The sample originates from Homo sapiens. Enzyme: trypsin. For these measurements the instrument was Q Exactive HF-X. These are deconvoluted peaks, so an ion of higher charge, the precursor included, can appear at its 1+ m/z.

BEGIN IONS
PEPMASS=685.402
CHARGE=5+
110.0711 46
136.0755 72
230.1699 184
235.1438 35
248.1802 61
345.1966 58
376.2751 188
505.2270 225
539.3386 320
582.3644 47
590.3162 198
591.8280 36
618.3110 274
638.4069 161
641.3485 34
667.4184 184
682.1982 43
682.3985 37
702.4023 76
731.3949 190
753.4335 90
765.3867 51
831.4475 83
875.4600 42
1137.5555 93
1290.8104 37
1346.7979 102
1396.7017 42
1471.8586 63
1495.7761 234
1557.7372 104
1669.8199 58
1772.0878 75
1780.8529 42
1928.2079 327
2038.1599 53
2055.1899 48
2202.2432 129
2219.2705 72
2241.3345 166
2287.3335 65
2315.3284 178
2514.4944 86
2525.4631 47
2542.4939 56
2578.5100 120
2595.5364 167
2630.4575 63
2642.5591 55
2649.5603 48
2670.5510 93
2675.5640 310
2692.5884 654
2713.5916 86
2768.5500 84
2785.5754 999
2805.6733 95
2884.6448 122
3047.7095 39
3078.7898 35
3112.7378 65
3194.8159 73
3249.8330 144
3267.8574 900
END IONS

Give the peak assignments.
376.2751 -> y1 +K[+229.1629], 539.3386 -> y2 +Y, 638.4069 -> y3 +V, 753.4335 -> y4 +D, 1928.2079 -> y12, 2241.3345 -> y15 +PTD, 2595.5364 -> y18 +PTR, 2692.5884 -> y19 +P, 1346.7979 -> y19^2+, 2805.6733 -> y20 +L, 3078.7898 -> y22 +C[+57.0215]I, 345.1966 -> b1 +[+229.1629]-D, 505.2270 -> b2 +C[+57.0215], 618.3110 -> b3 +I, 731.3949 -> b4 +L, 591.8280 -> b8^2+, 1495.7761 -> b11 +PTD, 2219.2705 -> b15, 2542.4939 -> b18 +LPL, 2670.5510 -> b19 +Q, 2785.5754 -> b20 +D, 2884.6448 -> b21 +V, 3047.7095 -> b22 +Y, 2578.5100 -> y18-NH3, 2675.5640 -> y19-NH3, 2202.2432 -> b15-NH3, 2315.3284 -> b16-NH3, 2525.4631 -> b18-NH3, 2768.5500 -> b20-NH3, 590.3162 -> a3, 2514.4944 -> a18, 2642.5591 -> a19, 136.0755 -> Y immonium, 230.1699 -> whole tag

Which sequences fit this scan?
{"[+229.1629]-DC[+57.0215]ILPPTRPTDK[+229.1629]PLRLPLQDVYK[+229.1629]": 0.99}

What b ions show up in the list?
b1, b2, b3, b4, b8, b11, b15, b18, b19, b20, b21 and b22.

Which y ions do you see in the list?
y1, y2, y3, y4, y12, y15, y18, y19, y20 and y22.

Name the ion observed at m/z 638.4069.
That peak, m/z 638.4069, is y3: the last 3 residues (VYK), charge 1+.

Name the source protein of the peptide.
Elongation factor 1-alpha 1 (EEF1A1, P68104), residues 233 to 255 (other genes whose proteins hold it: 1).